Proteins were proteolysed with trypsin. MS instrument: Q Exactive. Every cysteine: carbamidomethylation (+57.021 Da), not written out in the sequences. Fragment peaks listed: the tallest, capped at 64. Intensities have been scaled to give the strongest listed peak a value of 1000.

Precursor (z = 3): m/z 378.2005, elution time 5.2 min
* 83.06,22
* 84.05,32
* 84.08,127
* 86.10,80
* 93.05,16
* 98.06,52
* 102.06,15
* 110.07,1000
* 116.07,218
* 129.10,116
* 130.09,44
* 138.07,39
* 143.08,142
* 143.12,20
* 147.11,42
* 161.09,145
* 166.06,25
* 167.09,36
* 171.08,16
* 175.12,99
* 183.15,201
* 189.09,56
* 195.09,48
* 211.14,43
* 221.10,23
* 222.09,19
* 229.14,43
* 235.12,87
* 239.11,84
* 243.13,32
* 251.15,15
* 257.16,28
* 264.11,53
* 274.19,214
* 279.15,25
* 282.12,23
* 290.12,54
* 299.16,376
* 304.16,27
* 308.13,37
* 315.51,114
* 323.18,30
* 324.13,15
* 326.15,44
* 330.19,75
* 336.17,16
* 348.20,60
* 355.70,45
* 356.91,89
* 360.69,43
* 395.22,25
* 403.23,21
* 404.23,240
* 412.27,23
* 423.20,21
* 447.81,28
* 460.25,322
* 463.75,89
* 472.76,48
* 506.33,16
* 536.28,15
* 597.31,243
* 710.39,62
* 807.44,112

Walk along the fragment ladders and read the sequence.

The 3+ precursor ion, m/z 378.2005, has neutral mass 1131.580 Da.

y ions, from the C-terminus, starting at water plus a proton (19.018):
y1 175.12: +156.10 = R
y2 274.19: +99.07 = V
y3 403.23: +129.04 = E
y4 460.25: +57.02 = G
y5 597.31: +137.06 = H
y6 710.39: +113.08 = L/I
y7 807.44: +97.05 = P
From the last y ion to the intact peptide (MH+): 325.15 = an unassigned stretch

Take a proton (1.007) as the start and read the b series from the N-terminus:
b2 189.09: +188.08 = tentatively S + T, order unknown
b3 326.15: +137.06 = H
b4 423.20: +97.05 = P
b5 536.28: +113.08 = L/I

Combined: [gap 188.08]HPLHGEVR. These steps give only the mass of each gap. Mass does not tell L from I, so L stands for either.

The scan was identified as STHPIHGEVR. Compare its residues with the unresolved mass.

ST weighs 188.080, for the gap of 188.08.
Whole peptide: calculated 1131.579 Da, measured 1131.580.

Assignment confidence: almost certain
Annotation: 110.07 -> H immonium | 299.16 -> y5++ | 460.25 -> y4 | 597.31 -> y5 | 404.23 -> y7++ | 274.19 -> y2 | 183.15 -> internal-PI-CO | 161.09 -> a2 | 315.51 -> y8+++ | 807.44 -> y7 | 175.12 -> y1 | 463.75 -> y8-H2O++ | 235.12 -> internal-HP | 239.11 -> internal-TH | 86.10 -> L/I immonium | 710.39 -> y6 | 348.20 -> internal-HPI | 189.09 -> b2 | 472.76 -> y8++ | 195.09 -> internal-HG | 355.70 -> y6++ | 326.15 -> b3 | 211.14 -> internal-PI | 308.13 -> b3-H2O | 167.09 -> internal-HG-CO | 84.05 -> E-H2O immonium | 257.16 -> y2-NH3 | 395.22 -> y7-H2O++ | 221.10 -> internal-TH-H2O | 423.20 -> b4 | 403.23 -> y3 | 336.17 -> internal-THP | 171.08 -> b2-H2O | 251.15 -> internal-IH | 102.06 -> E immonium | 324.13 -> internal-HGE | 536.28 -> b5